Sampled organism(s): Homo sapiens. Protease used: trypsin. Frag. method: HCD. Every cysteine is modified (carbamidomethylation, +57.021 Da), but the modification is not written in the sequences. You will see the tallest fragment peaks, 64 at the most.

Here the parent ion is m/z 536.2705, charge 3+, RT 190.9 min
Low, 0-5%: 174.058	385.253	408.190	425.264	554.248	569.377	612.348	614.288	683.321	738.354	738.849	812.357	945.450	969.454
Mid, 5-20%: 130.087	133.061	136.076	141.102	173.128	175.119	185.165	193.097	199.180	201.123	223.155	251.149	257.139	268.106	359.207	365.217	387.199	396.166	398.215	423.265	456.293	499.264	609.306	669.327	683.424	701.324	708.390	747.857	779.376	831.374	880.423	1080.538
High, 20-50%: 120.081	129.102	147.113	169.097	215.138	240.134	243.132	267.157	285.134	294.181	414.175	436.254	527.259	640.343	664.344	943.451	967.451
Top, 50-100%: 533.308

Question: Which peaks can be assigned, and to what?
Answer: imm. F 120.08, y_1-H2O 129.10, y_1-NH3 130.09, PA-CO internal 141.10, y_1 147.11, PA internal 169.10, IS-CO internal 173.13, IS internal 201.12, a_2 215.14, HI-CO internal 223.16, PAA internal 240.13, b_2 243.13, HI internal 251.15, FH-CO internal 257.14, y_5++ 267.16, FH internal 285.13, y_2 294.18, y_3 365.22, PAAF internal 387.20, EFH-H2O internal 396.17, FHI internal 398.22, EFH internal 414.18, y_4 436.25, a_4 499.26, b_4 527.26, y_5 533.31, y_11++ 609.31, a_5 612.35, b_5 640.34, y_6 664.34, y_13-H2O++ 738.35, y_13-NH3++ 738.85, y_7 779.38, y_8 880.42, b_8 943.45, y_9 967.45, y_10 1080.54

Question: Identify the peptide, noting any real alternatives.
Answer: IEFHISTDMPAAFK, high, 99%